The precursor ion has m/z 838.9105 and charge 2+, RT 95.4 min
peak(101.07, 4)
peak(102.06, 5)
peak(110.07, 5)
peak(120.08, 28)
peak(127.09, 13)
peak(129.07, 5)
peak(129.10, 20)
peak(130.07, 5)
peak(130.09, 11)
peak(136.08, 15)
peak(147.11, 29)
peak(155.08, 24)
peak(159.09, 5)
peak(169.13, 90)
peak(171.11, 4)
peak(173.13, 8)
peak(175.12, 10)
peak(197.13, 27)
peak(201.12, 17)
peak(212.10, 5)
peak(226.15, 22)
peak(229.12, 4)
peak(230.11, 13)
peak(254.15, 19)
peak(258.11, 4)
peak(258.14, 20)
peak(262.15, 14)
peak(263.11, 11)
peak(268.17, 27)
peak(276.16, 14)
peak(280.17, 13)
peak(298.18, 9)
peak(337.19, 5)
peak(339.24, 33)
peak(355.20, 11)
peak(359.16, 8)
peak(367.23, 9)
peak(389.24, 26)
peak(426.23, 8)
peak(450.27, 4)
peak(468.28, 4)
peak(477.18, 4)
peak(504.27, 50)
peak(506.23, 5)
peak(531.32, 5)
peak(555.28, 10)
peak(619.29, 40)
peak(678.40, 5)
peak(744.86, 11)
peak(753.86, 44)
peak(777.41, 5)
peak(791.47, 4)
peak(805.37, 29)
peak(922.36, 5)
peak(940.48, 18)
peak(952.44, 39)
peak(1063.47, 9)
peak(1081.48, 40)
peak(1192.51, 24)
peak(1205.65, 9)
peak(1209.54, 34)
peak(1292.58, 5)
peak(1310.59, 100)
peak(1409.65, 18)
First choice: LGPVTQEFWDN(+0.98)LEK
Posterior probability: 99%
Lower-ranked matches: nothing close
Mods: deamidation on N11
Calculated mass: 1675.8094 Da
Precursor error: -1.7 ppm
Explained intensity: 87%
Organism: Homo sapiens
Precursor neutral mass: 1675.806 Da
Peak assignments:
peak(101.07, 4) <imm. Q>
peak(102.06, 5) <imm. E>
peak(110.07, 5) <n/a>
peak(120.08, 28) <imm. F>
peak(127.09, 13) <internal GP-28>
peak(129.07, 5) <n/a>
peak(129.10, 20) <y1-18>
peak(130.07, 5) <n/a>
peak(130.09, 11) <y1-17>
peak(136.08, 15) <n/a>
peak(147.11, 29) <y1>
peak(155.08, 24) <internal GP>
peak(159.09, 5) <imm. W>
peak(169.13, 90) <internal PV-28>
peak(171.11, 4) <b2>
peak(173.13, 8) <internal VT-28>
peak(175.12, 10) <n/a>
peak(197.13, 27) <internal PV>
peak(201.12, 17) <internal VT>
peak(212.10, 5) <internal TQ-18>
peak(226.15, 22) <n/a>
peak(229.12, 4) <internal N(+0.98)L>
peak(230.11, 13) <internal TQ>
peak(254.15, 19) <internal GPV>
peak(258.11, 4) <internal QE>
peak(258.14, 20) <y2-18>
peak(262.15, 14) <n/a>
peak(263.11, 11) <n/a>
peak(268.17, 27) <b3>
peak(276.16, 14) <y2>
peak(280.17, 13) <internal PVT-18>
peak(298.18, 9) <internal PVT>
peak(337.19, 5) <n/a>
peak(339.24, 33) <a4>
peak(355.20, 11) <internal GPVT>
peak(359.16, 8) <internal TQE>
peak(367.23, 9) <b4>
peak(389.24, 26) <y3>
peak(426.23, 8) <internal PVTQ>
peak(450.27, 4) <b5-18>
peak(468.28, 4) <b5>
peak(477.18, 4) <n/a>
peak(504.27, 50) <y4>
peak(506.23, 5) <internal TQEF>
peak(531.32, 5) <n/a>
peak(555.28, 10) <internal PVTQE>
peak(619.29, 40) <y5>
peak(678.40, 5) <n/a>
peak(744.86, 11) <y12-18(2+)>
peak(753.86, 44) <y12(2+)>
peak(777.41, 5) <n/a>
peak(791.47, 4) <n/a>
peak(805.37, 29) <y6>
peak(922.36, 5) <n/a>
peak(940.48, 18) <n/a>
peak(952.44, 39) <y7>
peak(1063.47, 9) <y8-18>
peak(1081.48, 40) <y8>
peak(1192.51, 24) <y9-17>
peak(1205.65, 9) <n/a>
peak(1209.54, 34) <y9>
peak(1292.58, 5) <y10-18>
peak(1310.59, 100) <y10>
peak(1409.65, 18) <y11>

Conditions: In terms of species, the sample is from Homo sapiens. The sample: extract: depleted plasma, basic reversed-phase peptide fraction; fraction: 8. MS/MS fragmentation: HCD.